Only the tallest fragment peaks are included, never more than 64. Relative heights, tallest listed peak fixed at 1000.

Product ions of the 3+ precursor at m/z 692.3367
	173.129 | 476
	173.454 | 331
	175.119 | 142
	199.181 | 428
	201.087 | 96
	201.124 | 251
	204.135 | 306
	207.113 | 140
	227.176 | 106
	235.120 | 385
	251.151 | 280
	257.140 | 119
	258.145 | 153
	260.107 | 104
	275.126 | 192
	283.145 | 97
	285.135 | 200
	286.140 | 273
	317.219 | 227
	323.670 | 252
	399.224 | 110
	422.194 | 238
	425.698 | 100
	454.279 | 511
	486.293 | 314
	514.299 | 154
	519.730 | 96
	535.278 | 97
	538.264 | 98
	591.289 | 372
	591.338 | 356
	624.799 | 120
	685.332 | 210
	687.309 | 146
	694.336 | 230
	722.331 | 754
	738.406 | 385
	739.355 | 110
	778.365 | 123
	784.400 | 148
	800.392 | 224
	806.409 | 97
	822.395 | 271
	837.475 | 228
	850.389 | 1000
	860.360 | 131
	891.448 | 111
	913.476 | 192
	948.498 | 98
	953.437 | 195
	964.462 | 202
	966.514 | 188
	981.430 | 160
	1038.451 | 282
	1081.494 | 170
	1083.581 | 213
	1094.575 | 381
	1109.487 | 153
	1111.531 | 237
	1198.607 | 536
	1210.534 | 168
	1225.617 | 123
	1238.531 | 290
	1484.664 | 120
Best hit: SFREAMQMGAEVFHHLGK
Reliability: confident, 99%
Runners-up: -
Mods: none; Chemical formula: C91H139N27O25S2; Matched intensity: 58%; Cleavages seen: 12 of 17; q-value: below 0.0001; From protein: Enolase (eno, Q8RI55); Protein's organism: Fusobacterium nucleatum; Measured neutral mass: 2073.988 Da
Fragment annotation: 204.14 [y2], 317.22 [y3], 454.28 [y4], 591.34 [y5], 738.41 [y6], 837.48 [y7], 966.51 [y8], 1094.58 [y10], 1225.62 [y11], 591.29 [b5], 722.33 [b6], 850.39 [b7], 425.70 [b7(2+)], 981.43 [b8], 1038.45 [b9], 519.73 [b9(2+)], 1109.49 [b10], 1238.53 [b11], 1484.66 [b13], 948.50 [y8-H2O], 207.11 [a2], 694.34 [a6], 822.40 [a7], 953.44 [a8], 1081.49 [a10], 1210.53 [a11], 201.09 [int(EA)], 251.15 [int(HL)], 257.14 [int(FH-CO)], 260.11 [int(MQ)], 275.13 [int(HH)], 285.14 [int(FH)], 422.19 [int(FHH)], 535.28 [int(FHHL)]
Looks chimeric with: LLDGLILSGGRDVDPHFYGEEPLEK (4+, m/z 693.11): 227.18 [b2], 399.22 [b4], 486.29 [y4], 964.46 [y8], 1111.53 [y9]

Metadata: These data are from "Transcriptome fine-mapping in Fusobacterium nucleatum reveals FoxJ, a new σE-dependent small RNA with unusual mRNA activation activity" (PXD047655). Material from Fusobacterium nucleatum subsp. nucleatum ATCC 23726 was analysed. Enzymatic digestion was performed using trypsin. The mass spectrometer used was Orbitrap Fusion, with HCD as the fragmentation method.